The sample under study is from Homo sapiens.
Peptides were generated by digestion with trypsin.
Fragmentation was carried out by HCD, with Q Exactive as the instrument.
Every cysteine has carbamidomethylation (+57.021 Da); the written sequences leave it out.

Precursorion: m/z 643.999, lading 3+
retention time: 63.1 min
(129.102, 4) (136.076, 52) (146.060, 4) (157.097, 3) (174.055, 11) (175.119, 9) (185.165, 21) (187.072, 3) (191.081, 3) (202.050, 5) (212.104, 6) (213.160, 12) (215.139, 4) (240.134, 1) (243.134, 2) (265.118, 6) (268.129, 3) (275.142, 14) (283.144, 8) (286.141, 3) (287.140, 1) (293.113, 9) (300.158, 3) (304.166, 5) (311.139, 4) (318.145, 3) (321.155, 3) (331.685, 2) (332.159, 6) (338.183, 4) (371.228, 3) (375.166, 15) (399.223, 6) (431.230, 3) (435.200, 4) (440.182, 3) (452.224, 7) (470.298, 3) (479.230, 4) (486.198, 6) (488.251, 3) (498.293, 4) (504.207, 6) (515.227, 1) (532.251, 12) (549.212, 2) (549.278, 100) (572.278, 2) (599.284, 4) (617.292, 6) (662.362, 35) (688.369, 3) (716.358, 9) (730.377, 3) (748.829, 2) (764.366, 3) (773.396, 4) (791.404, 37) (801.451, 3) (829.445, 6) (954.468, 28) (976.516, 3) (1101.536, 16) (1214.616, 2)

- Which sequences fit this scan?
  VLEGVW(diox)IFYELPNYR [very likely]

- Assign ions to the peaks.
  129.102 = int GV-CO; 136.076 = imm Y; 157.097 = int GV; 175.119 = y1; 185.165 = a2; 187.072 = int EG; 212.104 = int PN; 213.160 = b2; 215.139 = int LE-CO; 243.134 = int LE; 265.118 = int YE-CO; 268.129 = int EGV-H2O; 275.142 = y4 2+; 283.144 = int FY-CO; 286.141 = int EGV; 293.113 = int YE; 300.158 = int LEG; 304.166 = int W(diox)I-CO; 311.139 = int FY; 318.145 = int VW(diox); 321.155 = y2-NH3; 331.685 = y5 2+; 332.159 = int W(diox)I; 338.183 = y2; 371.228 = a4; 375.166 = int GVW(diox); 399.223 = b4; 431.230 = int VW(diox)I; 435.200 = y3-NH3; 440.182 = int FYE; 452.224 = y3; 470.298 = a5; 479.230 = int W(diox)IF; 488.251 = int GVW(diox)I; 498.293 = b5; 504.207 = int EGVW(diox); 532.251 = y4-NH3; 549.278 = y4; 662.362 = y5; 688.369 = a6; 716.358 = b6; 773.396 = y6-H2O; 791.404 = y6; 801.451 = a7; 829.445 = b7; 954.468 = y7; 976.516 = b8; 1101.536 = y8; 1214.616 = y9

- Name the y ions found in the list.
  y1, y2, y3, y4, y5, y6, y7, y8 and y9.